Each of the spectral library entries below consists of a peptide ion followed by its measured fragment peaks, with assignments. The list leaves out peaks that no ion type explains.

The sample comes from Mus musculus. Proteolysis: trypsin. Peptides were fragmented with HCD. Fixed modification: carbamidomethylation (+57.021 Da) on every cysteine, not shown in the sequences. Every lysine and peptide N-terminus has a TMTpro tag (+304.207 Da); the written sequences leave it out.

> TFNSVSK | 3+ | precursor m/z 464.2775
BEGIN PEAKS
[754.4061, 35] <b4+>;
[736.3954, 30] <b4-H2O+>;
[726.4116, 7] <a4+>;
[724.4526, 2] <y4+>;
[667.3738, 27] <b3+>;
[639.3790, 2] <a3+>;
[637.4213, 5] <y3+>;
[553.3312, 20] <b2+>;
[538.3524, 100] <y2+>;
[535.3207, 2] <b2-H2O+>;
[520.3414, 2] <y2-H2O+>;
[451.3203, 28] <y1+>;
[406.2623, 16] <b1+>;
[305.2141, 5] <intact tag>;
[262.1186, 2] <internal FN>;
[120.0808, 14] <immonium F>
END PEAKS
Posterior probability: 99%

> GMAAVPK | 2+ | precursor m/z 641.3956
BEGIN PEAKS
[920.5569, 3] <y6+>;
[789.5156, 6] <y5+>;
[734.4191, 83] <b5+>;
[718.4785, 7] <y4+>;
[706.4243, 8] <a5+>;
[647.4410, 10] <y3+>;
[635.3508, 43] <b4+>;
[632.3903, 3] <p-H2O++>;
[607.3551, 3] <a4+>;
[564.3139, 15] <b3+>;
[548.3727, 100] <y2+>;
[536.3185, 2] <a3+>;
[493.2768, 10] <b2+>;
[465.2822, 3] <a2+>;
[451.3202, 5] <y1+>;
[362.2360, 7] <b1+>;
[305.2145, 5] <intact tag>
END PEAKS
Posterior probability: 99%

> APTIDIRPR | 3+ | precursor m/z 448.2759
BEGIN PEAKS
[967.5674, 11] <y8+>;
[950.5416, 5] <y8-NH3+>;
[853.4871, 2] <y7-NH3+>;
[802.4634, 25] <b5+>;
[769.4669, 2] <y6+>;
[752.4401, 3] <y6-NH3+>;
[687.4368, 2] <b4+>;
[656.3837, 4] <y5+>;
[639.3566, 8] <y5-NH3+>;
[574.3527, 8] <b3+>;
[556.3425, 2] <b3-H2O+>;
[541.3566, 10] <y4+>;
[524.3301, 5] <y4-NH3+>;
[484.2878, 12] <y8++>;
[427.2187, 4] <internal PTID>;
[411.2461, 4] <y3-NH3+>;
[376.2513, 20] <b1+>;
[348.2563, 2] <a1+>;
[305.2138, 2] <intact tag>;
[272.1716, 11] <y2+>;
[271.1819, 100] <y4++>;
[262.6689, 2] <y4-NH3++>;
[255.1452, 2] <y2-NH3+>;
[199.1074, 2] <internal PT>;
[175.1188, 6] <y1+>;
[171.1126, 2] <internal PT-CO>
END PEAKS
Posterior probability: 99%

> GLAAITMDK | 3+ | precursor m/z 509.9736
BEGIN PEAKS
[831.5266, 11] <b6+>;
[813.5161, 13] <b6-H2O+>;
[798.4355, 27] <y4+>;
[780.4253, 2] <y4-H2O+>;
[730.4788, 32] <b5+>;
[702.4847, 3] <a5+>;
[697.3879, 32] <y3+>;
[617.3939, 100] <b4+>;
[589.4003, 4] <a4+>;
[566.3470, 75] <y2+>;
[548.3375, 2] <y2-H2O+>;
[546.3576, 37] <b3+>;
[503.9707, 2] <p-H2O+++>;
[475.3205, 9] <b2+>;
[451.3204, 31] <y1+>;
[362.2360, 2] <b1+>;
[349.1977, 2] <y3++>;
[348.1226, 3] <internal TMD>;
[305.2141, 2] <intact tag>;
[286.1761, 2] <internal AIT>;
[268.1656, 3] <internal AIT-H2O>;
[247.0749, 3] <internal MD>;
[233.0955, 4] <internal TM>;
[215.1390, 4] <internal IT>;
[205.1006, 14] <internal TM-CO>;
[197.1284, 4] <internal IT-H2O>;
[187.1443, 2] <internal IT-CO>
END PEAKS
Posterior probability: 99%

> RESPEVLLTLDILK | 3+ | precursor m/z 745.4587
BEGIN PEAKS
[1228.7267, 14] <b8+>;
[1115.6343, 16] <b7+>;
[1006.6472, 24] <y6+>;
[1002.5538, 9] <b6+>;
[905.5999, 21] <y5+>;
[903.4847, 10] <b5+>;
[835.9861, 24] <b12++>;
[792.5144, 47] <y4+>;
[779.4441, 97] <b11++>;
[677.4888, 32] <y3+>;
[665.3878, 35] <b9++>;
[656.3823, 37] <b9-H2O++>;
[614.8651, 46] <b8++>;
[564.4039, 73] <y2+>;
[558.3232, 38] <b7++>;
[501.7808, 13] <b6++>;
[452.2466, 13] <b5++>;
[451.3202, 100] <y1+>;
[305.2150, 9] <intact tag>
END PEAKS
Posterior probability: 99%

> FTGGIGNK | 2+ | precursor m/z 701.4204
BEGIN PEAKS
[951.5192, 35] <b7+>;
[950.5591, 100] <y7+>;
[849.5114, 63] <y6+>;
[837.4785, 23] <b6+>;
[792.4904, 24] <y5+>;
[780.4576, 66] <b5+>;
[752.4623, 27] <a5+>;
[735.4675, 20] <y4+>;
[692.9081, 33] <p-NH3++>;
[692.4157, 80] <p-H2O++>;
[667.3735, 37] <b4+>;
[622.3847, 94] <y3+>;
[610.3514, 17] <b3+>;
[565.3628, 22] <y2+>;
[553.3307, 36] <b2+>;
[452.2832, 77] <b1+>;
[451.3203, 43] <y1+>;
[424.2879, 28] <a1+>;
[305.2144, 39] <intact tag>
END PEAKS
Posterior probability: 99%